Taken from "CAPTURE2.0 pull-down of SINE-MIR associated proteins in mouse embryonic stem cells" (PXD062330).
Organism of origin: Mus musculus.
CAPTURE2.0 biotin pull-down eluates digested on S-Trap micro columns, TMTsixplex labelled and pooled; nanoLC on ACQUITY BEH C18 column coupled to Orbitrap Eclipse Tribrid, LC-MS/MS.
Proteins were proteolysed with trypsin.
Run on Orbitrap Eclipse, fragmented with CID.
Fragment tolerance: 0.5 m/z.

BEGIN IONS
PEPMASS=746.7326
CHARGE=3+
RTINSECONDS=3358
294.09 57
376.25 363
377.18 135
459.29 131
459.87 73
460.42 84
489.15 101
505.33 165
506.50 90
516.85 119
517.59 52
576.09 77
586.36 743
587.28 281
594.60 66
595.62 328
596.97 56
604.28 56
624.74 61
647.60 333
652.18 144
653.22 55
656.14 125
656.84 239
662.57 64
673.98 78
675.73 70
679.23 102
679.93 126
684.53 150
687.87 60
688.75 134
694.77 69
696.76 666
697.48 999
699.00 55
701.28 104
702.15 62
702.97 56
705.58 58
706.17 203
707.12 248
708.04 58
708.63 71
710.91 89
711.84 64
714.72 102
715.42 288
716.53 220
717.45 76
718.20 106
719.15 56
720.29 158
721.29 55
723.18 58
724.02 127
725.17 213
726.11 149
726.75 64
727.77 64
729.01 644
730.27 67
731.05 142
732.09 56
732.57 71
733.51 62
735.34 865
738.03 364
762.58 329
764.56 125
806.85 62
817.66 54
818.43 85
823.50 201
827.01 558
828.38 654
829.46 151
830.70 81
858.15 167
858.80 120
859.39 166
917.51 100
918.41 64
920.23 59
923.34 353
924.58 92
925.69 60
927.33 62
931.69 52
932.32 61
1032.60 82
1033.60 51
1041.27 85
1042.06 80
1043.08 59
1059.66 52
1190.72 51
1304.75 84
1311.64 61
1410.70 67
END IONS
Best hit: (+229.16)-TEGGEDYTGATVIEPLK(+229.16), firm, 99%
Modified residues: a TMT 6/10/11-plex tag on the N-terminus and a TMT 6/10/11-plex tag on K17; Chemical formula: C93[13C]8H162N20[15N]2O34; Calculated mass: 2237.1833 Da; Mass error: -3.3 ppm; Share of listed intensity explained: 32%; Bond coverage: 6 of 16; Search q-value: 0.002; Protein: DNA polymerase (Pold1, Q91VT0); Location: 573-589; Species: Mus musculus; Order taken from the database: T1-D6, Y7-T11, P15-L16
Matched peaks:
586.36: y3
696.76: b12-H2O^2+
828.38: y5
827.01: b14^2+
376.25: y1
647.60: b11-H2O^2+
762.58: b13^2+
715.42: y4
587.28: y3 isotope
706.17: b12^2+
829.46: y5 isotope
656.14: b11^2+
489.15: y2 or a3
710.91: y11^2+
818.43: b6
1410.70: b12
1311.64: b11